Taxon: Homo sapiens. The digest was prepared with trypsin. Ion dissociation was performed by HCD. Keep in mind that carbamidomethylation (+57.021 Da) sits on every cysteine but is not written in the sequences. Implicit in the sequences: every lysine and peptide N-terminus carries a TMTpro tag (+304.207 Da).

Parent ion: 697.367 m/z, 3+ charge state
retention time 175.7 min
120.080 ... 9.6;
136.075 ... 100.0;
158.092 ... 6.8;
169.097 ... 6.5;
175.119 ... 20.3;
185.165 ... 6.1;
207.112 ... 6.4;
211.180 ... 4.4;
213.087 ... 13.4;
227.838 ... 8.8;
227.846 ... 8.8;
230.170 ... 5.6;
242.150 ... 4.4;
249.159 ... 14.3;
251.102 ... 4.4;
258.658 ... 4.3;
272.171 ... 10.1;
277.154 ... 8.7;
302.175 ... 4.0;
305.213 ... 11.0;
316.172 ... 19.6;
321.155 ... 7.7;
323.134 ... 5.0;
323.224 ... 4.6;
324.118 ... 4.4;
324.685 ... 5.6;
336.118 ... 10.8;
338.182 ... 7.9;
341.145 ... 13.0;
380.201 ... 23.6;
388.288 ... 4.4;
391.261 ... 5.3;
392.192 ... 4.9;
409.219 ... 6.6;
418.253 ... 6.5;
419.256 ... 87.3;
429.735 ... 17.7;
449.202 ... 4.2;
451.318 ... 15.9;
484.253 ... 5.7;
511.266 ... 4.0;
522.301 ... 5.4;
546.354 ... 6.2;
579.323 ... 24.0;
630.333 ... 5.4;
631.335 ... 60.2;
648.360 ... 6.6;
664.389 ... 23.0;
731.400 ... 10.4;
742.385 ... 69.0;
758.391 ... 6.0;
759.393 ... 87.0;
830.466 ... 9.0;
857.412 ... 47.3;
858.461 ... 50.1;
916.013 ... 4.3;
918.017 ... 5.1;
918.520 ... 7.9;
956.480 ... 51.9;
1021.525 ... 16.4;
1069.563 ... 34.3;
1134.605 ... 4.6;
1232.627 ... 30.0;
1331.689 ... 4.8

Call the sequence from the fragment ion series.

Converting the precursor at m/z 697.367 (3+) to neutral mass gives 2089.079 Da.

y ladder (C-terminus first), start = water + proton (19.018):
y1 175.119: +156.101 = R
y2 338.182: +163.063 = Y
y3 409.219: +71.037 = A
y4 522.301: +113.082 = L/I
y5 579.323: +57.022 = G
y6 742.385: +163.062 = Y
y7 857.412: +115.027 = D
y8 956.480: +99.068 = V
y9 1069.563: +113.083 = L/I
y10 1232.627: +163.064 = Y
y11 1331.689: +99.062 = V
MH+ exceeds the last y ion by 758.40, corresponding to a gap (residues unknown)

Stepping through the b ions from the N-terminus, beginning from a proton (1.007):
b1 419.256: +418.249 = N with the terminal +304.21
b3 631.335: +212.079 = a gap (could be D + P, in either order)
b4 759.393: +128.058 = Q
b5 858.461: +99.068 = V
b6 1021.525: +163.064 = Y
b7 1134.605: +113.080 = L/I

Result: N[gap 212.079]QVYLVDYGLAYR, incomplete where a mass is shown. L stands for leucine or isoleucine, which have the same mass.

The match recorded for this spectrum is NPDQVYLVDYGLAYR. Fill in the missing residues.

212.079: PD, 212.080 by calculation
Whole peptide: calculated 2089.080 Da, measured 2089.079.

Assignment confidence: very strong, 99%
What each peak is: imm(Y) = 136.075 | y1-NH3+ = 158.092 | y1+ = 175.119 | int. PD = 213.087 | int. GLA = 242.150 | int. YL-CO = 249.159 | int. YL = 277.154 | tag ion = 305.213 | y2-NH3+ = 321.155 | int. DYG = 336.118 | y2+ = 338.182 | int. PDQ = 341.145 | a1+ = 391.261 | y3-NH3+ = 392.192 | y3+ = 409.219 | b1+ = 419.256 | int. DYGL = 449.202 | y4+ = 522.301 | y5+ = 579.323 | b3+ = 631.335 | a4+ = 731.400 | y6+ = 742.385 | b4+ = 759.393 | a5+ = 830.466 | y7+ = 857.412 | b5+ = 858.461 | y8+ = 956.480 | b6+ = 1021.525 | y9+ = 1069.563 | b7+ = 1134.605 | y10+ = 1232.627 | y11+ = 1331.689